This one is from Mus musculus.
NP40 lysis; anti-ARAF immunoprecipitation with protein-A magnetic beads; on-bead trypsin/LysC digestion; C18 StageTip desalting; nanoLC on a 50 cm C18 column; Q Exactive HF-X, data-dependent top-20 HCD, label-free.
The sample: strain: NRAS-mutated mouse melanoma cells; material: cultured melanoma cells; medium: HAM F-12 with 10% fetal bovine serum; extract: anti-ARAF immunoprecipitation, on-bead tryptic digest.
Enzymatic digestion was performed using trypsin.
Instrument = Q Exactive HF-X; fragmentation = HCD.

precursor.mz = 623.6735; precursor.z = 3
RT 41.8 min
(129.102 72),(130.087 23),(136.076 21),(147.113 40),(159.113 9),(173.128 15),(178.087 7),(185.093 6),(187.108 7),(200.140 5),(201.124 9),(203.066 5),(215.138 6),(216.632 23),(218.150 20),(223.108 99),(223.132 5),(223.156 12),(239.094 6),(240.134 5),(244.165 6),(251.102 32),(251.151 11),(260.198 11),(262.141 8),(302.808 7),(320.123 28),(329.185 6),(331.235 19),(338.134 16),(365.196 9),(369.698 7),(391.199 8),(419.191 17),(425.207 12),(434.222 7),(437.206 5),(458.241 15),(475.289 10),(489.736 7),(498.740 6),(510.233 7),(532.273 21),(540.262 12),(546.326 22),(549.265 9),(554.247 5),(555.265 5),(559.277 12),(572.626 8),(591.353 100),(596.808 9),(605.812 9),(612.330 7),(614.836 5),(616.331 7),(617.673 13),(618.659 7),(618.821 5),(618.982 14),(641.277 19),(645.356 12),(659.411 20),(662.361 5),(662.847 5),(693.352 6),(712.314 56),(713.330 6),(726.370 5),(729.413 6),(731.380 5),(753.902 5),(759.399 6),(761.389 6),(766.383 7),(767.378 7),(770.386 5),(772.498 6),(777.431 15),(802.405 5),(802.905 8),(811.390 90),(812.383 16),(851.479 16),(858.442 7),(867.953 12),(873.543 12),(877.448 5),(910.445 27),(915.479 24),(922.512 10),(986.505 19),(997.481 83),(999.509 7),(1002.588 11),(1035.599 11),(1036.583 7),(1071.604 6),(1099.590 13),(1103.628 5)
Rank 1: SDIKGQHTETLLAGSLAK
Reliability: 0.99
Runners-up: none in contention
Mods: none
Theoretical neutral mass: 1868.0003 Da
Bond coverage: 13 of 17
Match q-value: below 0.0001
Protein match: General transcription factor IIH subunit 3 (Gtf2h3, Q8VD76)
Location: 123-140
Organism: Mus musculus
Neutral mass: 1867.999 Da
Assigned peaks:
ion	m/z
y1-H2O+	129.102
y1-NH3+	130.087
y1+	147.113
y2-H2O+	200.140
y2-NH3+	201.124
b2+	203.066
y2+	218.150
internal LAGS	329.185
y3+	331.235
b8-H2O++	425.207
b8++	434.222
y5+	475.289
b9-H2O++	489.736
b9++	498.740
b10-H2O++	540.262
y6+	546.326
b10++	549.265
b11-H2O++	596.808
b11++	605.812
y12-NH3++	612.330
p-H2O+++	617.673
y7+	659.411
b12++	662.361
b14++	726.370
b15-NH3++	761.389
b7+	766.383
y8+	772.498
y15++	777.431
y9+	873.543
y10+	1002.588
y11+	1103.628
Probable co-eluting peptide: SYSVVASEYDK, 2+, precursor 624.29. Ions: b2+ 251.102, y2+ 262.141, b3+ 338.134, b4+ 437.206, y4+ 554.247, y5+ 641.277, y6+ 712.314, y7+ 811.390, y9+ 997.481